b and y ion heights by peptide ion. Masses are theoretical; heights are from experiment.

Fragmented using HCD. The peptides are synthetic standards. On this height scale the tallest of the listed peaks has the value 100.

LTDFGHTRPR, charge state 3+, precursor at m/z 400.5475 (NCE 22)
175.119, 0.9 y1; 215.139, 11.7 b2
265.164, 0.4 y4++; 272.172, 1.1 y2
330.166, 0.9 b3; 333.693, 0.7 y5++
362.204, 5.2 y6++; 435.738, 29.5 y7++
493.252, 100.0 y8++; 529.320, 0.4 y4
543.776, 96.5 y9++

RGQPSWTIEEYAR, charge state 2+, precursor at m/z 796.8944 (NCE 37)
175.119, 100.0 y1; 214.130, 19.8 b2
342.188, 22.1 b3; 409.219, 30.7 y3
538.262, 20.9 y4; 780.389, 22.4 y6
813.400, 31.5 b7; 926.484, 14.6 b8
1055.527, 30.7 b9; 1067.516, 18.4 y8
1184.569, 42.1 b10; 1251.600, 35.8 y10
1436.680, 30.0 y12

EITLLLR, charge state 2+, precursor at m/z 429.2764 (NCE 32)
175.119, 25.4 y1; 243.134, 5.7 b2
257.689, 1.3 y4++; 288.203, 32.5 y2
308.213, 0.7 y5++; 344.182, 1.3 b3
401.287, 82.9 y3; 514.371, 40.8 y4
615.419, 100.0 y5; 728.503, 2.5 y6

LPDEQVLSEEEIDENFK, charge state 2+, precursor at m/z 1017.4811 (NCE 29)
147.113, 9.8 y1; 211.144, 11.9 b2
294.181, 23.5 y2; 326.171, 23.7 b3
408.224, 31.2 y3; 455.214, 32.8 b4
537.267, 37.6 y4; 583.272, 54.9 b5
652.294, 44.0 y5; 682.341, 98.5 b6
765.378, 20.0 y6; 790.378, 0.7 y13++
795.425, 32.1 b7; 854.899, 0.8 y14++
882.457, 4.7 b8; 894.420, 19.2 y7
960.939, 46.5 y16++; 1011.499, 7.1 b9
1023.463, 27.0 y8; 1140.542, 8.0 b10
1152.505, 28.8 y9; 1239.538, 97.5 y10
1269.584, 12.8 b11; 1352.622, 100.0 y11
1382.669, 5.6 b12; 1451.690, 39.6 y12
1497.696, 5.8 b13; 1579.749, 13.5 y13
1626.738, 2.0 b14; 1708.791, 5.4 y14
1740.781, 1.4 b15; 1823.818, 11.6 y15
1920.871, 0.7 y16

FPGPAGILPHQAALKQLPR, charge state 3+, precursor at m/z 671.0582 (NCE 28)
175.119, 2.5 y1; 245.128, 19.4 b2
272.172, 6.5 y2; 302.150, 15.4 b3
385.256, 2.8 y3; 448.787, 2.1 y8++
470.240, 2.8 b5; 494.274, 9.4 b10++
512.817, 13.5 y9++; 513.314, 16.1 y4
558.303, 20.5 b11++; 581.346, 7.2 y10++
593.822, 12.7 b12++; 629.341, 11.1 b13++
629.873, 53.8 y11++; 640.345, 6.4 b7
641.409, 15.8 y5; 685.883, 2.8 b14++
686.415, 33.2 y12++; 742.957, 12.1 y13++
753.429, 9.9 b8; 754.493, 10.0 y6
771.467, 40.7 y14++; 806.986, 25.6 y15++
813.959, 2.2 b16++; 825.531, 20.6 y7
855.512, 42.1 y16++; 870.501, 2.5 b17++
884.023, 100.0 y17++; 896.568, 26.4 y8
932.549, 13.9 y18++; 987.541, 9.4 b10
1024.626, 11.0 y9; 1258.738, 12.4 y11

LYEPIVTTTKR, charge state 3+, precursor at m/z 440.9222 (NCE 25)
175.119, 3.0 y1; 202.634, 0.1 y3++
253.158, 0.8 y4++; 277.155, 22.7 b2
303.214, 1.2 y2; 303.682, 3.9 y5++
353.216, 6.7 y6++; 404.262, 3.5 y3
406.197, 4.2 b3; 409.758, 5.4 y7++
458.285, 100.0 y8++; 503.250, 1.5 b4
505.309, 9.7 y4; 522.806, 24.8 y9++
604.338, 24.7 y10++; 606.357, 29.7 y5
616.334, 2.4 b5; 705.425, 22.5 y6
715.403, 0.7 b6; 818.509, 5.4 y7
915.562, 9.8 y8

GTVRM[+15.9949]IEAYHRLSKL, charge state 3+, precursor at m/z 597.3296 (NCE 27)
132.102, 63.8 y1; 159.076, 21.1 b2
260.197, 30.5 y2; 347.229, 23.9 y3
377.240, 50.4 y6++; 402.208, 38.1 b7++
437.726, 20.0 b8++; 458.772, 33.8 y7++
494.290, 84.2 y8++; 587.787, 68.7 b10++
616.414, 38.1 y5; 665.838, 36.4 b11++
674.365, 23.6 b6; 722.380, 30.7 b12++
753.473, 100.0 y6; 765.896, 64.4 b13++
803.408, 72.4 b7; 829.943, 97.3 b14++
874.445, 81.4 b8; 916.536, 29.8 y7
987.573, 55.5 y8; 1037.508, 26.5 b9

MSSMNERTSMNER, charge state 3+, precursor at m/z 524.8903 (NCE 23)
175.119, 0.7 y1; 219.080, 12.2 b2
306.112, 0.8 b3; 418.204, 0.4 y3
447.217, 1.5 y7++; 469.197, 0.7 b8++
511.738, 1.8 y8++; 549.245, 0.7 y4
568.759, 6.9 y9++; 634.280, 7.6 y10++
636.277, 0.6 y5; 677.796, 67.6 y11++
699.776, 0.3 b12++; 721.312, 100.0 y12++
737.325, 0.5 y6; 1267.552, 0.4 y10

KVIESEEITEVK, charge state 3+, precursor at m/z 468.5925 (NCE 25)
147.113, 11.6 y1; 228.171, 6.1 b2
238.639, 7.0 y4++; 246.181, 23.7 y2
295.181, 13.6 y5++; 341.255, 14.8 b3
359.703, 1.9 y6++; 375.224, 14.7 y3
470.297, 23.5 b4; 476.271, 100.0 y4
557.329, 20.7 b5; 589.356, 69.7 y5
629.332, 7.6 b11++; 686.372, 41.7 b6
718.398, 52.5 y6; 815.415, 60.1 b7
847.441, 2.7 y7

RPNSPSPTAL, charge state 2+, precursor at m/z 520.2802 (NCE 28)
132.102, 26.3 y1; 203.139, 45.1 y2
254.161, 3.5 b2; 276.648, 0.9 b5++
304.187, 1.7 y3; 320.164, 3.3 b6++
368.204, 2.7 b3; 368.690, 6.4 b7++
401.239, 27.4 y4; 419.214, 27.4 b8++
454.733, 24.6 b9++; 455.236, 18.4 b4
488.271, 1.4 y5; 552.289, 1.0 b5
585.324, 2.6 y6; 639.321, 100.0 b6
672.356, 0.8 y7; 736.374, 0.4 b7
786.399, 0.2 y8; 837.421, 64.8 b8
908.458, 38.1 b9

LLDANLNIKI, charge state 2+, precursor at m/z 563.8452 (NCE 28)
132.102, 3.5 y1; 227.175, 25.1 b2
260.197, 11.6 y2; 342.202, 8.6 b3
373.281, 2.6 y3; 487.324, 7.1 y4
498.298, 1.1 b9++; 507.303, 4.3 y9++
527.282, 2.0 b5; 600.408, 4.4 y5
640.366, 0.9 b6; 714.451, 8.5 y6
754.409, 3.5 b7; 785.488, 15.0 y7
867.493, 3.1 b8; 900.515, 100.0 y8
995.588, 1.4 b9; 1013.599, 18.2 y9